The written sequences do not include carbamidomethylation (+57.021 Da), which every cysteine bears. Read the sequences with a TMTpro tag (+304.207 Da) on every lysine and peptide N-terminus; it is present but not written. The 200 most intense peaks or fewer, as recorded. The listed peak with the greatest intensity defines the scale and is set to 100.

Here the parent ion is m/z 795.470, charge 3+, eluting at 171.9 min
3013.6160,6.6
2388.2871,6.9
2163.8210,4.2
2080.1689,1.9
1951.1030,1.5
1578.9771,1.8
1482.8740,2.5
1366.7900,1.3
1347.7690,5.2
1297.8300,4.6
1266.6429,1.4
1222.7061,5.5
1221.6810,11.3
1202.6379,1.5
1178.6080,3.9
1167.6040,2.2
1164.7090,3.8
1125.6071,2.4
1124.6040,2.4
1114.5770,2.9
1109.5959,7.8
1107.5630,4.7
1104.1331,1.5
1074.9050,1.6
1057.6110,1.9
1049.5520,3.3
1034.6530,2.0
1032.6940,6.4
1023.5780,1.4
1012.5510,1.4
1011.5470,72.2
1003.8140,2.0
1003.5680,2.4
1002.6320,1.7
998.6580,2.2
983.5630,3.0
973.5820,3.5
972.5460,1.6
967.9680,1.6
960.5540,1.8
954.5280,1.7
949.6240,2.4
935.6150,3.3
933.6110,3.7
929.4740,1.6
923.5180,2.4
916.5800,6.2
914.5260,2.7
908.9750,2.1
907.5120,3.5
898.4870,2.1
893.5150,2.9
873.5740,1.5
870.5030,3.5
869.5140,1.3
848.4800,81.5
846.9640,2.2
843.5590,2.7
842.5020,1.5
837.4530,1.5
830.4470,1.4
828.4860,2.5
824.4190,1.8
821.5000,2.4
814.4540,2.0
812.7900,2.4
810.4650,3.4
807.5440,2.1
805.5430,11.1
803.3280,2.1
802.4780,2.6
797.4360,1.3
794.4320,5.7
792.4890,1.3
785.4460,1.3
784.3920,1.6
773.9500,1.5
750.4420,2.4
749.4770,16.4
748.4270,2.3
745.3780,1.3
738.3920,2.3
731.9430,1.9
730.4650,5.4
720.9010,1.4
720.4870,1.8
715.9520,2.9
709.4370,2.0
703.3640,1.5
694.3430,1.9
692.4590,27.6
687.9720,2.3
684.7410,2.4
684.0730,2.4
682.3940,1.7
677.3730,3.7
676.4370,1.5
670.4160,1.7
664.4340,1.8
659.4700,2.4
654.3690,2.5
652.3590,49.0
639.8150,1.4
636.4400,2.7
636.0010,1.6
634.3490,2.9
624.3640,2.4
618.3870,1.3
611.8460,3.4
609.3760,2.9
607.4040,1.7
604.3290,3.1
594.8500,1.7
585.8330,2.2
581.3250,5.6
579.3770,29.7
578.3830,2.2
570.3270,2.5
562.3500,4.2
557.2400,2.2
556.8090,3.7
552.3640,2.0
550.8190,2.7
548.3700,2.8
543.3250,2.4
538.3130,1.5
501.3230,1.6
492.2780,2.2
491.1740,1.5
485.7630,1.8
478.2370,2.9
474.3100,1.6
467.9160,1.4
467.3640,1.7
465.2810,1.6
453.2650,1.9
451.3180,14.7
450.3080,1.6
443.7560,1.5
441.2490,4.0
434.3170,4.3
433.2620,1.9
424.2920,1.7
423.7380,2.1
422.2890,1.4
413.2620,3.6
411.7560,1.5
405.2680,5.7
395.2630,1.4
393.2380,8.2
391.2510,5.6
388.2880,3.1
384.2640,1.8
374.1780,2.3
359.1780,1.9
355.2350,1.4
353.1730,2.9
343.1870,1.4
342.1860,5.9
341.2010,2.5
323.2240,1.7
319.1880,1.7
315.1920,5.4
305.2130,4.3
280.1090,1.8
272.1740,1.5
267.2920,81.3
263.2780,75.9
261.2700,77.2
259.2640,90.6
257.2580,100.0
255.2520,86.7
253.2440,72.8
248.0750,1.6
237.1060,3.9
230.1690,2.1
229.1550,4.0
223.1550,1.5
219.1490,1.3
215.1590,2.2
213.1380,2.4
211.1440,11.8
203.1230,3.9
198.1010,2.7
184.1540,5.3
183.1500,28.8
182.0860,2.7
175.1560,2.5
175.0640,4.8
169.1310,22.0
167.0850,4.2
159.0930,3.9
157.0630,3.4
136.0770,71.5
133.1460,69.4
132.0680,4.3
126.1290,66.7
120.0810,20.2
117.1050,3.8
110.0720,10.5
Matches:
1. EFAPVYPIMVQLLQK (prob. 99%)
Explained intensity: 34%
Bond coverage: 10 of 14
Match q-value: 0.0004
Measured neutral mass: 2383.388 Da
Order not shown by the fragments: E1-F2, P4-V5, P7-I8, M9-V10
Fragment assignments:
451.3180,y1
579.3770,y2
692.4590,y3
805.5430,y4
933.6110,y5
581.3250,b2
652.3590,b3
848.4800,b5
1011.5470,b6
1221.6810,b8
562.3500,y2-NH3
916.5800,y5-NH3
634.3490,b3-H2O
624.3640,a3
342.1860,int. PIM
355.2350,int. QLL
441.2490,int. PIMV
570.3270,int. PVYPI
682.3940,int. PIMVQL
120.0810,immonium F
136.0770,immonium Y
305.2130,intact tag
126.1290,reporter
133.1460,reporter
343.1870,int. PIM isotope
1012.5510,b6 isotope

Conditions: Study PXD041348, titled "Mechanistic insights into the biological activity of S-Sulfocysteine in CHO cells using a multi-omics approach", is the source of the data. Species of origin: Cricetulus griseus. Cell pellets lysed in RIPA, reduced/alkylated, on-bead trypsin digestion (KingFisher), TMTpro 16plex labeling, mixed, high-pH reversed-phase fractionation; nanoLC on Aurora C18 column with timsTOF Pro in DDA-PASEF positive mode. Peptides were produced with trypsin as the protease. Spectra were acquired on timsTOF Pro.